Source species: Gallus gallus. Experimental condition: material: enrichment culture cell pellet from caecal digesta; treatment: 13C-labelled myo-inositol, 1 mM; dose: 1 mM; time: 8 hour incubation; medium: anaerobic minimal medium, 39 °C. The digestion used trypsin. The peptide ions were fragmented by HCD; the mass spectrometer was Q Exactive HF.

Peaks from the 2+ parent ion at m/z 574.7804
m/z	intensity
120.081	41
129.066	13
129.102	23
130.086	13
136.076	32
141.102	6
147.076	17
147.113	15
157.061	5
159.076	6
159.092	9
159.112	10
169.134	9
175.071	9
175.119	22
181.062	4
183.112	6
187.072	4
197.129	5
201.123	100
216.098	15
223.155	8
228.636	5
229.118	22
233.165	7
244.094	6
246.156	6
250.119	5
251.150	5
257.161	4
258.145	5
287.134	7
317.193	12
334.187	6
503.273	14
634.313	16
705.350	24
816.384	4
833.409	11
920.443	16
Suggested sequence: DLSQAMWAAR [0.99]
Mods: none | Calculated monoisotopic mass: 1147.5444 Da | Intensity explained: 51% | Bond coverage: 8 of 9 | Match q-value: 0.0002 | Source protein: Unconventional myosin-Ia (MYO1A, P47807) | Residues: 533-542 | Neutral mass: 1147.546 Da | Order not fixed by the main ion series: D1-L2
Peak annotations: immonium W = 159.092 | y1 = 175.119 | a2 = 201.123 | int. SQ = 216.098 | b2 = 229.118 | y2 = 246.156 | int. SQA = 287.134 | y3 = 317.193 | y4 = 503.273 | y5 = 634.313 | y6 = 705.350 | y7-NH3 = 816.384 | y7 = 833.409 | y8 = 920.443